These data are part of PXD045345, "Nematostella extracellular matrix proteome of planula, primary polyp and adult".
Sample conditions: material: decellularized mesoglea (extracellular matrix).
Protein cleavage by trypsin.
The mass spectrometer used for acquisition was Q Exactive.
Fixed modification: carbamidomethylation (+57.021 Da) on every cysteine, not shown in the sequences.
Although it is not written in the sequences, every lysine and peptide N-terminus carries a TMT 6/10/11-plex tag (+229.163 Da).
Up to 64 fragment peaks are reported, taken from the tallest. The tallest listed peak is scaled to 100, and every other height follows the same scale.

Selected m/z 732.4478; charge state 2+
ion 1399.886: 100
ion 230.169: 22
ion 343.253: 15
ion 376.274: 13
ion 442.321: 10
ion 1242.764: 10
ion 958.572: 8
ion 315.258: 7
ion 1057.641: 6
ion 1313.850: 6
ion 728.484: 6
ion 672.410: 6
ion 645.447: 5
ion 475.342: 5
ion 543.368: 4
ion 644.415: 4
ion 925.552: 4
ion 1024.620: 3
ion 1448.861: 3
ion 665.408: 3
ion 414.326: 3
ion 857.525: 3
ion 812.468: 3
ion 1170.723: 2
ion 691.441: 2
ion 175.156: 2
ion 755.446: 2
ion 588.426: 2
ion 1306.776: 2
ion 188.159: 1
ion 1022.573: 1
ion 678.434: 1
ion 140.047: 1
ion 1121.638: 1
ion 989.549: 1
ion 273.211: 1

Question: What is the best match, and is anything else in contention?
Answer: LVTEM(ox)GLVK
How sure: 99%

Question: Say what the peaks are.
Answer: whole tag 230.17 | a1+ 315.26 | b1+ 343.25 | y1+ 376.27 | a2+ 414.33 | b2+ 442.32 | y2+ 475.34 | b3+ 543.37 | y3+ 588.43 | a4+ 644.42 | y4+ 645.45 | b4+ 672.41 | y5-CH4SO+ 728.48 | b5-CH4SO+ 755.45 | b6-CH4SO+ 812.47 | y6-CH4SO+ 857.53 | b7-CH4SO+ 925.55 | y7-CH4SO+ 958.57 | b7+ 989.55 | y7+ 1022.57 | b8-CH4SO+ 1024.62 | y8-CH4SO+ 1057.64 | y8+ 1121.64

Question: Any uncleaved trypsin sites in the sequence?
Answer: Zero.

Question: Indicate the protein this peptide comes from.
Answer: GP-PDE domain-containing protein (NEMVEDRAFT_v1g239570, A7RNE3), residues 181 to 189.

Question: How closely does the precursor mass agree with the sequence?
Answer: The calculated m/z is 732.4490, so the error is -1.7 ppm.